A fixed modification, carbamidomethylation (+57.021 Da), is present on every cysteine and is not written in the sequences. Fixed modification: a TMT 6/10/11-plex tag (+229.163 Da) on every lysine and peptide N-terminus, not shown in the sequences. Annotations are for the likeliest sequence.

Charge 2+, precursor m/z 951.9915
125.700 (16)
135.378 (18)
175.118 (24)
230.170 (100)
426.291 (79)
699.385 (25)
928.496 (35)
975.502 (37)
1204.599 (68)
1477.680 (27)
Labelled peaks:
cleaved tag: 230.170
b2: 426.291
y11: 1204.599
b7: 975.502
y9: 928.496
y14: 1477.680
b5: 699.385
y1: 175.118
Peptide: PVASDFEPQGLSEAAR, probability 0.90
Modified residues: only the fixed ones; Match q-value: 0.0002; Protein match: Tyrosine-protein kinase ABL1 (ABL1, P00519); Protein's organism: Homo sapiens

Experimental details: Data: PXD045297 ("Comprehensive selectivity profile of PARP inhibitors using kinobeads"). The sample was prepared from Homo sapiens. The sample: material: lysate mix of HEK293, K-562, HepG2 cells and placenta; method: kinobeads pull-down, TMT labelled. Proteolysis: trypsin.